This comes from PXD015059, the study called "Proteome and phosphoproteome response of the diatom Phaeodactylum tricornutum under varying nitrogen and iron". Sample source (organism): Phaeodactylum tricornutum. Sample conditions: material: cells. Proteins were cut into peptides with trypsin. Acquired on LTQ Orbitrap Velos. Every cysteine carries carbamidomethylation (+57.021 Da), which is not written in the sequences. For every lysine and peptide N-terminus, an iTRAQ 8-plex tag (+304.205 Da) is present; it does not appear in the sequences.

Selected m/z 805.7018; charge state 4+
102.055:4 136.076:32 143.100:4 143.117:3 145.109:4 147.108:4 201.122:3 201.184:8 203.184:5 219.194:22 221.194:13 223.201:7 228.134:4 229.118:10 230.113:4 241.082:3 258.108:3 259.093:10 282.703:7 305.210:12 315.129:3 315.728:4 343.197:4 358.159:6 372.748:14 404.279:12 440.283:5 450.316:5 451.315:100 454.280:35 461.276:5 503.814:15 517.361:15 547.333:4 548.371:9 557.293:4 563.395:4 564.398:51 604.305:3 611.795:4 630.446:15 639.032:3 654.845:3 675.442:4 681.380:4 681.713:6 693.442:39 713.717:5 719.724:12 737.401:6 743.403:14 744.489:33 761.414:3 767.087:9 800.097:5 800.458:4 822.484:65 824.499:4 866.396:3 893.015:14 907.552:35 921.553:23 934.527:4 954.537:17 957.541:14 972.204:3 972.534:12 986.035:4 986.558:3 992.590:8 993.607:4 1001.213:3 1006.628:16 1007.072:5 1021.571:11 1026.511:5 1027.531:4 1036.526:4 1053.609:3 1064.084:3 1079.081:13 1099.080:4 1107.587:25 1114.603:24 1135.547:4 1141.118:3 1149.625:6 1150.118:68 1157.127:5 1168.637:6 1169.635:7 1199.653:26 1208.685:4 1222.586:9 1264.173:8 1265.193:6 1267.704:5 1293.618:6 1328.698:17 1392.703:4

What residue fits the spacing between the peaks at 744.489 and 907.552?
The observed gap, 163.063, agrees with the residue mass of tyrosine (Y), 163.063.

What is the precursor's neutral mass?
3218.778 Da, obtained as 4 × (m/z − 1.00728).

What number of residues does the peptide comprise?
22 residues long.

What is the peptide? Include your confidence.
1. VIINYVSDGSKEGADAAVEEIK, probability 0.99

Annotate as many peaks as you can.
451.315: y1, 564.398: y2, 282.703: y2++, 693.442: y3, 822.484: y4, 921.553: y5, 461.276: y5++, 992.590: y6, 934.527: y12++, 1064.084: y15++, 1107.587: y16++, 1157.127: y17++, 404.279: b1, 517.361: b2, 630.446: b3, 744.489: b4, 907.552: b5, 1006.628: b6, 1208.685: b8, 893.015: b11++, 957.541: b12++, 1021.571: b14++, 1079.081: b15++, 1114.603: b16++, 1150.118: b17++, 1199.653: b18++, 1264.173: b19++, 1328.698: b20++, 1099.080: y16-NH3++, 1141.118: b17-H2O++, 201.122: int(VE-CO), 228.134: int(IN), 229.118: int(VE), 241.082: int(EE-H2O), 258.108: int(EGA), 259.093: int(EE), 315.129: int(GADA), 358.159: int(VEE), 102.055: imm. E, 136.076: imm. Y, 305.210: intact tag

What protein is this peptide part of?
3-oxoacyl-[acyl-carrier-protein] reductase (PTTT1_LOCUS8594, A0A8J9X0Q6), residues 33 to 54.

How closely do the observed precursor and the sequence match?
Error in ppm: -0.7 (calculated m/z 805.7023).

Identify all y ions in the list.
y1, y2, y3, y4, y5, y6, y12, y15, y16 and y17.